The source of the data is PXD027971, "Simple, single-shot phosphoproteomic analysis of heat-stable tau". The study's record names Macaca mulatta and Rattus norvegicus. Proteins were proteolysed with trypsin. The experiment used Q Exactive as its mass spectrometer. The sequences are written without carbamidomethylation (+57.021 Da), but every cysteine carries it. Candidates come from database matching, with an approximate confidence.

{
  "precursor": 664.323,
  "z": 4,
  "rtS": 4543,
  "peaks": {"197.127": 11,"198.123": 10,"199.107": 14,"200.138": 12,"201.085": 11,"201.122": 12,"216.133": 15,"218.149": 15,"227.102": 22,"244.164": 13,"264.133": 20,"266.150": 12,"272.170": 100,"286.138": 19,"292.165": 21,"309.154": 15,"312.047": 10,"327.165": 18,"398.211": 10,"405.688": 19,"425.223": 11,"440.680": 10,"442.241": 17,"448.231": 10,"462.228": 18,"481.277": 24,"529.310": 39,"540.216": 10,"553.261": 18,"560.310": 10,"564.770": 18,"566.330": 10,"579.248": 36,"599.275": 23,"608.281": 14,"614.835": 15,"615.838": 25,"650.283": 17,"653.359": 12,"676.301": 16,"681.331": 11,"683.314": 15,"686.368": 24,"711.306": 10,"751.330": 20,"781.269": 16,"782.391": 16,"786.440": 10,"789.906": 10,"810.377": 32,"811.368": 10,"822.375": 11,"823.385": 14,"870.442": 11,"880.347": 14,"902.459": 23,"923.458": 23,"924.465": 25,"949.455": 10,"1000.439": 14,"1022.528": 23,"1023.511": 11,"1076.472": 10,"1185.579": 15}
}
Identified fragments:
ion	m/z
y2	244.164
y5	579.248
y6	650.283
y7	751.330
y8	822.375
y20++	1023.511
b3	286.138
y5-H3PO4	481.277
y7-H3PO4	653.359
y10-H3PO4	924.465
y16-NH3++	823.385
b11-NH3	1076.472
Possible sequences:
1. GLDPEPTQPGTVKNPTEAATAPAS(+79.97)PK 90%
Mods: phosphorylation on S24 | Calculated mass: 2653.2636 Da | Explained intensity: 19% | Cleavages seen: 7 of 25 | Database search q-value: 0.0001 | Source protein: Neural cell adhesion molecule 1 (Ncam1, A0A8I6ACD2) | Position in protein: 983-1008 | Measured neutral mass: 2653.263 Da | Order not shown by the fragments: G1-D3, P4-P6, T7-A18, P22-S24, P25-K26